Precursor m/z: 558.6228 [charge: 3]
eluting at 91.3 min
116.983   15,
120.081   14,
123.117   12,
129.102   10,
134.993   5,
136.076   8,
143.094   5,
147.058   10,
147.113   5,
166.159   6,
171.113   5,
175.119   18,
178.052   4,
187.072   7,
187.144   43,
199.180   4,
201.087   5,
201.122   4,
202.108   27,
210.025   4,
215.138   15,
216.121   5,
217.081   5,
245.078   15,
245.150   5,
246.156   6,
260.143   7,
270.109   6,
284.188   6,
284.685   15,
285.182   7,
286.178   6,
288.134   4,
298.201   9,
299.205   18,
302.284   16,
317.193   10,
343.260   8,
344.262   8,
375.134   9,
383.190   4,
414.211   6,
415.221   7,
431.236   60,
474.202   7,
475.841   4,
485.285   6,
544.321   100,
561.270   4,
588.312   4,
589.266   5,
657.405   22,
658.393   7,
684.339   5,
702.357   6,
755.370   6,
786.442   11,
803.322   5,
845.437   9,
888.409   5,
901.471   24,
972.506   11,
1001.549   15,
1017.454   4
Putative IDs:
#1 TIAEC(+71.04)LADEIINAAR	strong
Modified residues: propionamide on C5 | Molecular formula: C70H120N20O25S | Calculated monoisotopic mass: 1672.8454 Da | Precursor error: +0.7 ppm | Explained intensity: 59% | Bonds covered: 13 of 14 | Organism: Ectocarpus siliculosus | Measured neutral mass: 1672.847 Da | Order not fixed by the main ion series: T1-I2
Fragment annotation:
175.119 y_1+
187.072 AD internal
187.144 a_2+
201.087 AE internal
215.138 b_2+
216.121 y_4++
217.081 DE-CO internal
245.078 DE internal
246.156 y_2+
286.178 b_3+
317.193 y_3+
375.134 AEC(+71.04) internal
414.211 y_4-NH3+
415.221 b_4+
431.236 y_4+
474.202 C(+71.04)LAD internal
544.321 y_5+
561.270 a_5+
589.266 b_5+
657.405 y_6+
684.339 b_6-H2O+
702.357 b_6+
755.370 b_7-H2O+
786.442 y_7+
888.409 b_8+
901.471 y_8+
972.506 y_9+
1017.454 b_9+

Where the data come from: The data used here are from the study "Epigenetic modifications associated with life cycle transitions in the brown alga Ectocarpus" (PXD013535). Organism of origin: Ectocarpus siliculosus. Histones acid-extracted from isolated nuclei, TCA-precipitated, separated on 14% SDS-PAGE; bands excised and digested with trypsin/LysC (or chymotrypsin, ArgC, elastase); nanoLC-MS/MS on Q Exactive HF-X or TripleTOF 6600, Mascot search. Sample conditions: strain: Ec32; material: histones from isolated nuclei; extract: acid-extracted histones, SDS-PAGE gel band, protease digest. The protease used was trypsin. Recorded with HCD fragmentation (instrument: Q Exactive HF-X).